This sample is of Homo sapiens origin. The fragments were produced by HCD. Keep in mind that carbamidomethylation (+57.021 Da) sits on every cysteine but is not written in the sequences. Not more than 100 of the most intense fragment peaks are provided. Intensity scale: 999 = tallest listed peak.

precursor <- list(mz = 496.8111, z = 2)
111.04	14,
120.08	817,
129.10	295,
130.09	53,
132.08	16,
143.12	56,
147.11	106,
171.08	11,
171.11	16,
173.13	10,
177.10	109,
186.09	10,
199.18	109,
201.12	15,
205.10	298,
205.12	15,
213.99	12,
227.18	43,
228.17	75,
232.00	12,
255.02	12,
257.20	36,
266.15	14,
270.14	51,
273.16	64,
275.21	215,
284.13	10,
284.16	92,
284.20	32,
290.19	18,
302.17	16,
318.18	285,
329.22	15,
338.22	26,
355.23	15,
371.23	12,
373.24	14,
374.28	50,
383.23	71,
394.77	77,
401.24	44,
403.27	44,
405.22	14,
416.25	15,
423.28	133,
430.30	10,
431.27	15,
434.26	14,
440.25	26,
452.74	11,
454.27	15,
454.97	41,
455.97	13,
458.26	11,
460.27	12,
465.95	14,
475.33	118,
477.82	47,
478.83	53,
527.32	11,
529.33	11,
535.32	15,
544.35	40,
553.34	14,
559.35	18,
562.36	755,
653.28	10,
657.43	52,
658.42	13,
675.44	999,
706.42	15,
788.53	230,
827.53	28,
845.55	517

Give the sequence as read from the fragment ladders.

The precursor m/z of 496.8111 at charge 2+ translates to a neutral mass of 991.608 Da.

y series from the C-terminal end, starting value H2O + H+ (19.018):
y1 147.11: +128.09 = K
y2 275.21: +128.10 = K
y3 374.28: +99.07 = V
y4 475.33: +101.05 = T
y5 562.36: +87.03 = S
y6 675.44: +113.08 = L/I
y7 788.53: +113.09 = L/I
y8 845.55: +57.02 = G
Step from the final y ion to the whole peptide (MH+): 147.06 = F

b series from the N-terminal end, starting value H+ (1.007):
b2 205.10: +204.09 = a gap that may be F + G (this step gives no order)
b3 318.18: +113.08 = L/I
b4 431.27: +113.09 = L/I

matched_peptide = FGIISTVKK; calculated_mass = 991.607 Da. The masses do not tell L from I, so that choice is not read from the ladders.

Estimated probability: 99%
Identified fragments: y1 147.11; y2 275.21; y3 374.28; y4 475.33; y5 562.36; y6 675.44; y6 2+ 338.22; y7 788.53; y7 2+ 394.77; y8 845.55; y8 2+ 423.28; b2 205.10; b3 318.18; b4 431.27; y1-H2O 129.10; y1-NH3 130.09; y2-H2O 257.20; y5-H2O 544.35; y6-H2O 657.43; y6-H2O 2+ 329.22; y8-H2O 827.53; a2 177.10; a3 290.19; a4 403.27; int GI-CO 143.12; int GI 171.11; int IS-CO 173.13; int II-CO 199.18; int IS 201.12; int II 227.18; int VK 228.17; int IST-H2O 284.16; int GII 284.20; int IST 302.17; int GIIS 371.23; int ISTV 401.24; int STVK 416.25; Imm-F 120.08